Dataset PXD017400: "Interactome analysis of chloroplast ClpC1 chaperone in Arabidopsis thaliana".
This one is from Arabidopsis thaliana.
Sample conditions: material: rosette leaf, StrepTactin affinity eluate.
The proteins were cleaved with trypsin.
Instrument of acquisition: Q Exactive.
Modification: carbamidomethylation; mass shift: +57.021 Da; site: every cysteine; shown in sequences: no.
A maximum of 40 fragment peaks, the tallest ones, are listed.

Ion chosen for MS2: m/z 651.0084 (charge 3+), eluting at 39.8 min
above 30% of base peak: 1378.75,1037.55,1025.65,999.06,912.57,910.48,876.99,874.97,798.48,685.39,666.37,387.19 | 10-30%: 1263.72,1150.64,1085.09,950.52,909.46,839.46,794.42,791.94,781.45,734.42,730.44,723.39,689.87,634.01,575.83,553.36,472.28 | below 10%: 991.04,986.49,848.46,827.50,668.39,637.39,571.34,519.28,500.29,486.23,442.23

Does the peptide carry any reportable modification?
No, none.

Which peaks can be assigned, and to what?
794.42 -> y6, 909.46 -> y7 +D, 1037.55 -> y8 +K, 519.28 -> y8(2+), 1150.64 -> y9 +L, 575.83 -> y9(2+), 1263.72 -> y10 +L, 1378.75 -> y11 +D, 689.87 -> y11(2+), 839.46 -> y14(2+) +DAI, 874.97 -> y15(2+) +A, 910.48 -> y16(2+) +A

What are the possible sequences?
MAADAIDLLKDCQLFVK (98%)

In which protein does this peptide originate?
ATP phosphoribosyltransferase 1, chloroplastic (HISN1A, Q9S762), residues 88 to 104; number of other genes with the same peptide: 3.

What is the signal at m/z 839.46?
The peak at m/z 839.46 comes from y14(2+), that is, the last 14 residues (DAIDLLKDCQLFVK), charge 2+.

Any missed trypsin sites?
1; cleavage was missed after K10.

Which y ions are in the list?
y6, y7, y8, y9, y10, y11, y14, y15 and y16.